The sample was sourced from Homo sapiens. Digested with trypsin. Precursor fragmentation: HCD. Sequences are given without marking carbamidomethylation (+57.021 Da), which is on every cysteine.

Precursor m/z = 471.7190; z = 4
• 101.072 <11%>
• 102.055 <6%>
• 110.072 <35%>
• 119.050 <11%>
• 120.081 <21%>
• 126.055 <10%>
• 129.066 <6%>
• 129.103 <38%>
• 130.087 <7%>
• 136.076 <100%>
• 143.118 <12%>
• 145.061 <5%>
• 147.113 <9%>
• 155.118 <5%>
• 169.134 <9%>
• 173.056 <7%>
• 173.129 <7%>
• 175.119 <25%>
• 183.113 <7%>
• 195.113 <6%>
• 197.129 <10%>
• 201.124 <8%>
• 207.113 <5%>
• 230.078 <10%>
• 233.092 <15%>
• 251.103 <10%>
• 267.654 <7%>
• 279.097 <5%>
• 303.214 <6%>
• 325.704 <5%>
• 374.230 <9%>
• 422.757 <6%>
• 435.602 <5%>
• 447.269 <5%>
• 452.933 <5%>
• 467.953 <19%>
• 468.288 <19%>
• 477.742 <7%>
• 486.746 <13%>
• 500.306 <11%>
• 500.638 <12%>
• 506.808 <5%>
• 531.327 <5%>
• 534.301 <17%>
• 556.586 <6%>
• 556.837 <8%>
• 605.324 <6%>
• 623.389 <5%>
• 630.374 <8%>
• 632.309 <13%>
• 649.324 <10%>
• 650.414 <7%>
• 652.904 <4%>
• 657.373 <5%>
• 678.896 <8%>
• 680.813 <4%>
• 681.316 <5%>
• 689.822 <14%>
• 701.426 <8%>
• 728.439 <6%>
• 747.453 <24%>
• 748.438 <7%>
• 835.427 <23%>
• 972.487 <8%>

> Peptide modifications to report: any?
No, none.

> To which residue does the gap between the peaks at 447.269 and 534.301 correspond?
Peak-to-peak difference 87.032; matches serine (S), residue mass 87.032.

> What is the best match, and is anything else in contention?
YDGGLDSGFHSVDSGSKR (secure, 99%)

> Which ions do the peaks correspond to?
- 175.119: y1 +R
- 303.214: y2 +K
- 447.269: y4 +GS
- 534.301: y5 +S
- 267.654: y5^2
- 649.324: y6 +D
- 835.427: y8 +SV
- 972.487: y9 +H
- 486.746: y9^2
- 632.309: y12^2 +SGF
- 689.822: y13^2 +D
- 279.097: b2 +YD
- 477.742: y9-H2O^2
- 680.813: y13-H2O^2
- 681.316: y13-NH3^2
- 251.103: a2
- 145.061: int. SG
- 173.056: int. DG
- 230.078: int. DGG
- 110.072: imm(H)
- 120.081: imm(F)
- 136.076: imm(Y)

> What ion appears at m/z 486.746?
At m/z 486.746 the ion is y9^2, which denotes the last 9 residues (HSVDSGSKR), charge 2+.